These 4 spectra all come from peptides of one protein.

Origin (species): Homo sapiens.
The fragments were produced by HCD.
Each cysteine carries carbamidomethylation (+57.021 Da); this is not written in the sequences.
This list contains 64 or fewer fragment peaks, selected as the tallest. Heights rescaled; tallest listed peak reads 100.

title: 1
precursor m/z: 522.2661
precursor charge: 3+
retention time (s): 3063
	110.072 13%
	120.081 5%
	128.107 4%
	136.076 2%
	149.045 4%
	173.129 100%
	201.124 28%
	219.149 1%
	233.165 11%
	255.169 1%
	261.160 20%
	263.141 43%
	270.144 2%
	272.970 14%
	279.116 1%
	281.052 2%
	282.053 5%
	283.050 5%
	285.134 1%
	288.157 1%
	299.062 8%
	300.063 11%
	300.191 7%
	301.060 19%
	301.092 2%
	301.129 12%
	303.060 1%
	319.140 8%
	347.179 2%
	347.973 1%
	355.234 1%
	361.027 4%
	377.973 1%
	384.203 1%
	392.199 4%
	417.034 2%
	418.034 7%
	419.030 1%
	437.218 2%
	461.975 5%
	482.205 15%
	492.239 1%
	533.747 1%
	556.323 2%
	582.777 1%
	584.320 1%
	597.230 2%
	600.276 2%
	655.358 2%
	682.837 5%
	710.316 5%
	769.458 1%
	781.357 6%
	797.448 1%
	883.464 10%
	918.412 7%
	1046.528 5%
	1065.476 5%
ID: SLSLVFHAIDYHY (confidence 0.99)
Annotated peaks: 173.129 -> a2 | 201.124 -> b2 | 482.205 -> y3 | 110.072 -> imm. H | 301.129 -> y2-H2O | 319.140 -> y2 | 300.191 -> SLV internal | 918.412 -> y7 | 781.357 -> y6 | 710.316 -> y5 | 1065.476 -> y8 | 682.837 -> y11^2+ | 120.081 -> imm. F | 597.230 -> y4 | 136.076 -> imm. Y | 270.144 -> b3-H2O | 437.218 -> HAID internal | 384.203 -> VFH internal | 285.134 -> FH internal | 288.157 -> b3 | 582.777 -> y9^2+

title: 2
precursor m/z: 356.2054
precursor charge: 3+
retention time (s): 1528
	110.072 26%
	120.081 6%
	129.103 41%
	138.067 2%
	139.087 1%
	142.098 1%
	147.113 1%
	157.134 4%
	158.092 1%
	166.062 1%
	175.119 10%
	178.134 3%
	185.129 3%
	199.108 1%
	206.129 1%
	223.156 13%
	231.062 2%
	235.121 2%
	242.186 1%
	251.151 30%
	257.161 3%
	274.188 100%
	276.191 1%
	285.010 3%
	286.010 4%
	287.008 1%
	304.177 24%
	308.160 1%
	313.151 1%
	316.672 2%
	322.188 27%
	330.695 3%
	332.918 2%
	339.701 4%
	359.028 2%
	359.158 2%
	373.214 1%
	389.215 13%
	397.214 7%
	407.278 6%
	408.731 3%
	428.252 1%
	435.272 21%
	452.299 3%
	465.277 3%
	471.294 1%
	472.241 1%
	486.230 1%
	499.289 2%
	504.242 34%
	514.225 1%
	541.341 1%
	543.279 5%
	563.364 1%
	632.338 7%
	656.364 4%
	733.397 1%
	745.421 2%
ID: HLALKDDVR (confidence 0.99)
Annotated peaks: 274.188 -> y2 | 504.242 -> y4 | 251.151 -> b2 | 322.188 -> b3 | 110.072 -> imm. H | 304.177 -> b3-H2O | 435.272 -> b4 | 389.215 -> y3 | 223.156 -> a2 | 175.119 -> y1 | 632.338 -> y5 | 397.214 -> b7^2+ | 407.278 -> a4 | 339.701 -> b6^2+ | 157.134 -> LA-CO internal | 185.129 -> LA internal | 257.161 -> y2-NH3 | 330.695 -> b6-H2O^2+ | 408.731 -> y7^2+ | 465.277 -> y8^2+ | 316.672 -> y5^2+ | 359.158 -> KDD internal | 745.421 -> y6 | 231.062 -> DD internal | 428.252 -> ALKD internal | 472.241 -> LKDD internal | 242.186 -> LK internal | 158.092 -> y1-NH3 | 373.214 -> y6^2+ | 308.160 -> y5-NH3^2+ | 486.230 -> y4-H2O | 563.364 -> b5

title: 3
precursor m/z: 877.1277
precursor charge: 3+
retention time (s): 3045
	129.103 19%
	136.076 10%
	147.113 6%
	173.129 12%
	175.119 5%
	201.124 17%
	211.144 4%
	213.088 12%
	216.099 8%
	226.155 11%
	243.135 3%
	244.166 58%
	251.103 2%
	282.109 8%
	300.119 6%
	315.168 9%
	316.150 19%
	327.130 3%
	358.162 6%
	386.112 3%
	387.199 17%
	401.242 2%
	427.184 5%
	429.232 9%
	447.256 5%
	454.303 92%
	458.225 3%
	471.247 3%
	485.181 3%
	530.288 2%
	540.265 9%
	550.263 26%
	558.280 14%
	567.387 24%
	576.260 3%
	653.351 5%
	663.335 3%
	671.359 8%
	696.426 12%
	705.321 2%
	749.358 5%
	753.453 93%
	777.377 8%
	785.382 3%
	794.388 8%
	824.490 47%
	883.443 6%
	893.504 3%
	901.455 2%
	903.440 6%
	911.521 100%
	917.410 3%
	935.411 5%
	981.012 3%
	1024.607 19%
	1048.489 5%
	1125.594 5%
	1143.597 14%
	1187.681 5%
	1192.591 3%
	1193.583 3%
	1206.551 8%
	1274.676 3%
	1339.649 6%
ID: SLDIEITEKNPDSYLSAGEIPLPK (confidence 0.99)
Annotated peaks: 911.521 -> y9 | 753.453 -> y7 | 454.303 -> y4 | 244.166 -> y2 | 824.490 -> y8 | 567.387 -> y5 | 316.150 -> b3 | 1024.607 -> y10 | 129.103 -> y1-H2O | 201.124 -> b2 | 558.280 -> b5 | 1143.597 -> b10 | 213.088 -> PD internal | 173.129 -> a2 | 696.426 -> y6 | 226.155 -> y2-H2O | 136.076 -> imm. Y | 429.232 -> b4 | 540.265 -> b5-H2O | 216.099 -> SAG internal | 282.109 -> PDS-H2O internal | 671.359 -> b6 | 794.388 -> b14-H2O^2+ | 300.119 -> PDS internal | 358.162 -> DIE internal | 147.113 -> y1 | 883.443 -> b8-H2O | 903.440 -> b16^2+ | 653.351 -> b6-H2O | 1125.594 -> b10-H2O | 1187.681 -> y11 | 447.256 -> y9-H2O^2+ | 211.144 -> IP internal | 471.247 -> LDIE internal | 243.135 -> IE internal | 327.130 -> NPD internal | 893.504 -> y9-H2O | 401.242 -> a4 | 251.103 -> SY internal | 901.455 -> b8

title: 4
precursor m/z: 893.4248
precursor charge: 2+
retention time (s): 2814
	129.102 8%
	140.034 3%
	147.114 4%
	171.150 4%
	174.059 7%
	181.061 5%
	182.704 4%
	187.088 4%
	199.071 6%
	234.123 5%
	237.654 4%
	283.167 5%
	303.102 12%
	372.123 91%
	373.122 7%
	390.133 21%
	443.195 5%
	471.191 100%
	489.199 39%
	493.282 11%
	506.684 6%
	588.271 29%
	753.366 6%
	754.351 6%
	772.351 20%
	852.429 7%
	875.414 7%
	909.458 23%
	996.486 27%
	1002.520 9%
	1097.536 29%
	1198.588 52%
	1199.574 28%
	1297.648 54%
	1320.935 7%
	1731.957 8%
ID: [+42.0106]-MESVVTTSGVMESMKK (confidence 0.99)
Annotated peaks: 471.191 -> b4-H2O | 372.123 -> b3-H2O | 1297.648 -> y12 | 1198.588 -> y11 | 489.199 -> b4 | 588.271 -> b5 | 1097.536 -> y10 | 996.486 -> y9 | 909.458 -> y8 | 390.133 -> b3 | 772.351 -> b7-H2O | 303.102 -> b2 | 493.282 -> y4 | 129.102 -> y1-H2O | 174.059 -> b1 | 852.429 -> y7 | 753.366 -> y6 | 147.114 -> y1

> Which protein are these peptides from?
Protein GPR107 (GPR107, Q5VW38).

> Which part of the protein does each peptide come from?
HLALKDDVR (43-51), SLDIEITEKNPDSYLSAGEIPLPK (241-264), SLSLVFHAIDYHY (306-318), MESVVTTSGVMESMKK (566-581).

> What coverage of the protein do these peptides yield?
They cover 10% of the protein, 62 of its 600 residues.